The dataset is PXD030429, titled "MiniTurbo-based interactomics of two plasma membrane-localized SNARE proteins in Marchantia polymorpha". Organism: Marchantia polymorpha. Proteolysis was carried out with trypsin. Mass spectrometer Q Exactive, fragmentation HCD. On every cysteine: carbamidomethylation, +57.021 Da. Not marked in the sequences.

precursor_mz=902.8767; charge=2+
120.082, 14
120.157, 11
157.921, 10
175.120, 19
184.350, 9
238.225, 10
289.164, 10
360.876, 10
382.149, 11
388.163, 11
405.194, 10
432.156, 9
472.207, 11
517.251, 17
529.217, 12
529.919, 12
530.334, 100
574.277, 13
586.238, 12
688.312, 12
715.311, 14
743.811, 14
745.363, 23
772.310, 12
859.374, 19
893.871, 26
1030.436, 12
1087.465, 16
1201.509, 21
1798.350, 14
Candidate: FGGGGGGGGGGGGGGGGGGGGGGGGGGR
ID confidence: 90%
Elemental formula: C67H101N31O29
Error: +0.4 ppm
Matched intensity: 49%
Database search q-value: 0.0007
Source protein: C3H1-type domain-containing protein (MARPO_0031s0160, A0A2R6X7V9)
Species: Marchantia polymorpha
Measured neutral mass: 1803.739 Da
Stretches of unproven order: F1-G3
Ions assigned: 120.082 immonium F; 175.120 y1; 289.164 y3; 517.251 y7; 529.217 b8-H2O; 574.277 y8; 586.238 b9-H2O; 688.312 y10; 715.311 y23^2+; 743.811 y24^2+; 772.310 y25^2+; 859.374 y13; 893.871 prec-H2O^2+; 1030.436 y16; 1087.465 y17; 1201.509 y19